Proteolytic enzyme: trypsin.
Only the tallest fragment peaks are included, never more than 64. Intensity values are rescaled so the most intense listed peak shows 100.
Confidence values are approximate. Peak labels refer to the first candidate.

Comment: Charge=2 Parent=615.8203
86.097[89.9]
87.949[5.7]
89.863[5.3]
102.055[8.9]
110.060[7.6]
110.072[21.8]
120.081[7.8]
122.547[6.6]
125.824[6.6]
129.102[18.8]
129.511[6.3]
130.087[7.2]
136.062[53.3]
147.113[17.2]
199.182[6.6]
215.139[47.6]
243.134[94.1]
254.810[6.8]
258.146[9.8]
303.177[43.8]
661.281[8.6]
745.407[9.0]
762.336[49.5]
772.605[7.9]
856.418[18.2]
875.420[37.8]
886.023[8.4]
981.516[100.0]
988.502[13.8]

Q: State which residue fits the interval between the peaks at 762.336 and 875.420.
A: Taking the difference yields 113.084, in agreement with leucine or isoleucine (L/I), residue mass 113.084.

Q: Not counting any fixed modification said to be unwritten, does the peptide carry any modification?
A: Negative.

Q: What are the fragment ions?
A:
| m/z | ion |
|---|---|
| 303.177 | y2 |
| 762.336 | y6 |
| 875.420 | y7 |
| 988.502 | y8 |
| 243.134 | b2 |
| 215.139 | a2 |
| 86.097 | immonium L/I |
| 102.055 | immonium E |

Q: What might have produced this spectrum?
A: IEIITEDNQR
Posterior probability: 85%
Lower-ranked matches: IELITEDNQR 10%
The I/L forms fit the peaks equally well.